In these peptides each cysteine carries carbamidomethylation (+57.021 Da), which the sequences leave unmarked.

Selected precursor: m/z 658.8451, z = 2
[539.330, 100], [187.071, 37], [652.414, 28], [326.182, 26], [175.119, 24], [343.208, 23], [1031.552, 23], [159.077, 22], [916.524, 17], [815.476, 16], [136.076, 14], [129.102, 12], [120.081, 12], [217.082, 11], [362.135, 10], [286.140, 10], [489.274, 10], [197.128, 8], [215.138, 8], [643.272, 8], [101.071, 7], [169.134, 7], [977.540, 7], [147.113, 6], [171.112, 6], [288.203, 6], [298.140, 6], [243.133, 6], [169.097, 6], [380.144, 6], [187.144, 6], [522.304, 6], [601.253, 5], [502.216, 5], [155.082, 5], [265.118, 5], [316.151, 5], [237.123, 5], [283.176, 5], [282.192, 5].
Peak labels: 175.12 -> y1+ +R, 343.21 -> y3+ +PA, 539.33 -> y5+ +PV, 652.41 -> y6+ +I, 815.48 -> y7+ +Y, 916.52 -> y8+ +T, 1031.55 -> y9+ +D, 187.07 -> b2+ +DA, 286.14 -> b3+ +V, 502.22 -> b5+ +DT, 326.18 -> y3-NH3+, 522.30 -> y5-NH3+, 159.08 -> a2+, 169.10 -> int. PA, 169.13 -> int. PV-CO, 171.11 -> int. AV, 197.13 -> int. PV, 217.08 -> int. DT, 237.12 -> int. TY-CO, 265.12 -> int. TY, 298.14 -> int. VDT-H2O, 316.15 -> int. VDT, 362.14 -> int. DTY-H2O, 380.14 -> int. DTY, 136.08 -> imm Y
Putative peptide: DAVDTYIPVPAR - 99%
Mods: none
Monoisotopic mass: 1315.6772 Da
Matched intensity: 80%
Protein: Elongation factor Tu, mitochondrial (TUFM, P49411)
Stretches of unproven order: D1-A2, P8-V9, P10-A11

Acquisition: The sample was sourced from Homo sapiens. Sample details: material: primary macrophages; treatment: influenza A virus infection (H3N2 Udorn); time: 6 h; extract: phosphopeptide enrichment (iron affinity); method: Q Exactive positive DDA top10 HCD, 110 min gradient. Peptides were fragmented with HCD.